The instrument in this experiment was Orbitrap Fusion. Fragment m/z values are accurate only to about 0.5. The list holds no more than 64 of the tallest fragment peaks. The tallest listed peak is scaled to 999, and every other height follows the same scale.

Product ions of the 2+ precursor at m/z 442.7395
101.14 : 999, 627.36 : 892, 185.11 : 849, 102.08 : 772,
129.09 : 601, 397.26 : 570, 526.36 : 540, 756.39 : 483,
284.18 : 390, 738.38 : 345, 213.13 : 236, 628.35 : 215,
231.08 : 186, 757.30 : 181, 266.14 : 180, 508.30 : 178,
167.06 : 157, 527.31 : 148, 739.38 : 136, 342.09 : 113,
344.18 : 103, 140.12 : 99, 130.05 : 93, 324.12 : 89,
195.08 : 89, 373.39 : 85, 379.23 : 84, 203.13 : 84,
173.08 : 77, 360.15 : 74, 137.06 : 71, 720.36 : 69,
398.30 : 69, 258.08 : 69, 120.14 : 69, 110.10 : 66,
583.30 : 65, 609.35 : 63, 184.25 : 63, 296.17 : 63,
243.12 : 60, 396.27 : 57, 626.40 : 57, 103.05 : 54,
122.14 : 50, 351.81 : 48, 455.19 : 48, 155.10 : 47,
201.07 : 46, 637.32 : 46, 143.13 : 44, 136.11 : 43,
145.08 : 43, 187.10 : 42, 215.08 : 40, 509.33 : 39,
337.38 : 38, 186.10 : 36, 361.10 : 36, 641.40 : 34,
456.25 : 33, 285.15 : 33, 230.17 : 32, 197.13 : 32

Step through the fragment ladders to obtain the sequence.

Charge 2+ and m/z 442.7395 put the neutral mass of the precursor at 883.464 Da.

y series from the C-terminal end, starting value H2O + H+ (19.018):
y? 185.11: +166.09 = residues not identified by this step
y? 284.18: +99.07 = V
y? 397.26: +113.08 = L/I
y? 526.36: +129.10 = E
y? 627.36: +101.00 = T
y? 756.39: +129.03 = E
Final y -> MH+: 128.08 = a gap that may be K/Q, or A + G (this step gives no order)

b ladder, read from the N-terminal end, beginning with a proton (1.007):
b? 129.09: +128.08 = a gap that may be K/Q, or A + G (this step gives no order)
b? 258.08: +128.99 = E

Sequence with mass gaps: <gap 128.08>ETELV<gap 166.09>. Leu and Ile weigh the same, so both are written L.

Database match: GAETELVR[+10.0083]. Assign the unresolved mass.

- GA: calculated 128.059, observed 128.08
- R[+10.0083]: calculated 166.109, observed 166.09
Calculated mass 883.464 Da; observed 883.464 Da.

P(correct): 0.99
Explained peaks:
y1	185.11
y2	284.18
y3	397.26
y4	526.36
y5	627.36
y6	756.39
b2	129.09
b3	258.08
y1-H2O	167.06
y2-H2O	266.14
y3-H2O	379.23
y4-H2O	508.30
y5-H2O	609.35
b6-H2O	583.30
a2	101.14
a3	230.17
y3 M+1	398.30
y4 M+1	527.31
y5 M+1	628.35
y6 M+1	757.30